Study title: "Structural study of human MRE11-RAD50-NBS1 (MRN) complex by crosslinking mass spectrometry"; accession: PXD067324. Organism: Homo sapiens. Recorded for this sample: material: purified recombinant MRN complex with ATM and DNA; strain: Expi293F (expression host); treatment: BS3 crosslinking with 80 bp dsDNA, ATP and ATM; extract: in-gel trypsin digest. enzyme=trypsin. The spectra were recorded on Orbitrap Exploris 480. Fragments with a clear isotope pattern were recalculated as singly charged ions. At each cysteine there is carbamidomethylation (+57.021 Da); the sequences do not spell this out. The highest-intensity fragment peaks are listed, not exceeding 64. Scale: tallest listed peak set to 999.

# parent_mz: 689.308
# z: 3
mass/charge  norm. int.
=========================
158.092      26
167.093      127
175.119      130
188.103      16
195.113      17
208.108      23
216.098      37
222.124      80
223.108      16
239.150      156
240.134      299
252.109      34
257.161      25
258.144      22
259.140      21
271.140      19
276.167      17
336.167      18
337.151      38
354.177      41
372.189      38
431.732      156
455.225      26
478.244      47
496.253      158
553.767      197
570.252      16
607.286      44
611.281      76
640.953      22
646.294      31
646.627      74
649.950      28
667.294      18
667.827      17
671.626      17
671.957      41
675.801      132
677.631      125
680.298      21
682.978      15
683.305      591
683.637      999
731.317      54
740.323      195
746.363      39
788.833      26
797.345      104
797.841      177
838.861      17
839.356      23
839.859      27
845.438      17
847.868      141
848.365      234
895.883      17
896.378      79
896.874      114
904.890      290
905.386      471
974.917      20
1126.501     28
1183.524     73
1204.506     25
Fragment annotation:
- y1+, 175.119
- y2+, 276.167
- y4+, 478.244
- y5+, 607.286
- y7++, 431.732
- y8++, 496.253
- y9++, 553.767
- y10++, 611.281
- y11++, 675.801
- y12++, 740.323
- y13++, 797.345
- y14++, 847.868
- y15++, 904.890
- y16+++, 646.294
- b2+, 258.144
- b3+, 372.189
- b15++, 895.883
- y1-NH3+, 158.092
- y2-NH3+, 259.140
- y6-NH3+, 746.363
- y7-NH3+, 845.438
- y11-NH3++, 667.294
- y12-H2O++, 731.317
- y13-NH3++, 788.833
- y14-H2O++, 838.861
- y14-NH3++, 839.356
- y15-NH3++, 896.378
- b2-H2O+, 240.134
- b3-H2O+, 354.177
- b4-H2O+, 455.225
- b5-NH3+, 570.252
- precursor-H2O+++, 683.305
- precursor-NH3+++, 683.637
- internal NT-CO, 188.103
- internal NT, 216.098
- y13++ iso1, 797.841
- y14-NH3++ iso1, 839.859
- y14++ iso1, 848.365
- y15-NH3++ iso1, 896.874
- y15++ iso1, 905.386
Peptide: Q(deam)KNTNEEDDEVREAMTR
Confidence in the match: 50%
Runners-up: QKN(deam)TNEEDDEVREAMTR [45%]
Protein: Double-strand break repair protein MRE11 (MRE11, P49959)
Taxon: Homo sapiens
Precursor neutral mass: 2064.902 Da